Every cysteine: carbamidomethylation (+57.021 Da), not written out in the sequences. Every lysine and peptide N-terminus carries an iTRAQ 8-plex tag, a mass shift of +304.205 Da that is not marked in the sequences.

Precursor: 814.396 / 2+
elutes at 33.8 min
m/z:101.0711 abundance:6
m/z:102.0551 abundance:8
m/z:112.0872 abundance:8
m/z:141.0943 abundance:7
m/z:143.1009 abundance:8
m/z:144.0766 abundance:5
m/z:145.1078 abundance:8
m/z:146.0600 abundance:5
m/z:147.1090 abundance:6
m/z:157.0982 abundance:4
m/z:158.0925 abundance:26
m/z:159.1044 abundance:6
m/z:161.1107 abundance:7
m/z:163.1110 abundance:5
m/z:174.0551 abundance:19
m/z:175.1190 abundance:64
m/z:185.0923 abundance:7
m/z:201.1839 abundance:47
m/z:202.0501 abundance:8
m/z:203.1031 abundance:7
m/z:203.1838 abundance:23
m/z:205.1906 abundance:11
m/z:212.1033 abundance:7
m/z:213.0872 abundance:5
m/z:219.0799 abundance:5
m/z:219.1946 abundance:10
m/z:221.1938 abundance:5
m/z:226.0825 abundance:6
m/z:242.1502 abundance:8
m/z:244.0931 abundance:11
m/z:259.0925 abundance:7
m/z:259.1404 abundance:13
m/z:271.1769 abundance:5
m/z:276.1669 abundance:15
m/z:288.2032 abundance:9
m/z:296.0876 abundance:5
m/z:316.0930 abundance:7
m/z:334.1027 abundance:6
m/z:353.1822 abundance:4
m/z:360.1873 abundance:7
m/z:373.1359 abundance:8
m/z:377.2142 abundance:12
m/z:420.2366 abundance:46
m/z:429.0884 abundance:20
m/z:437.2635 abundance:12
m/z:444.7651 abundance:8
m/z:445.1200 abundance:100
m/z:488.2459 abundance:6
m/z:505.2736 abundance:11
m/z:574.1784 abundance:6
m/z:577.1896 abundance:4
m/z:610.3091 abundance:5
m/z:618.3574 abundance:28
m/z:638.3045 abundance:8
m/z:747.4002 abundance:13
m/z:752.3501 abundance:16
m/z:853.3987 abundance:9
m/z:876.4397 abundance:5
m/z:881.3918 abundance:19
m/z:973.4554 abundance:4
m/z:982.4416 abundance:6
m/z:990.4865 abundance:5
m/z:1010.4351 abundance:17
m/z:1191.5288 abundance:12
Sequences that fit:
1. DW(+31.99)NEELQTTR (confidence 90%)
Mods: dioxidation on W2; Molecular formula: C61[13C]7H106N19[15N]O26; Matched intensity: 52%; Neutral mass: 1626.777 Da; Order not shown by the fragments: none
Matched peaks: imm. Q 101.0711; imm. E 102.0551; imm. R-NH3 112.0872; y1-NH3 158.0925; y1 175.1190; internal TT-H2O 185.0923; internal TT 203.1031; internal NE-H2O 226.0825; internal LQ 242.1502; internal NE 244.0931; internal EE 259.0925; y2-NH3 259.1404; y2 276.1669; y3-NH3 360.1873; internal NEE 373.1359; y3 377.2142; b1 420.2366; y4-NH3 488.2459; y4 505.2736; a2 610.3091; y5 618.3574; b2 638.3045; y6 747.4002; b3 752.3501; a4 853.3987; y7 876.4397; b4 881.3918; y8-NH3 973.4554; a5 982.4416; y8 990.4865; b5 1010.4351; y9-NH3 1191.5288

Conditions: The sample originates from Rattus rattus. The sample: material: INS-1E insulinoma cells; strain: INS-1E. Enzyme used for proteolysis: trypsin. The measurements used LTQ Orbitrap Velos as the mass spectrometer and HCD for fragmentation.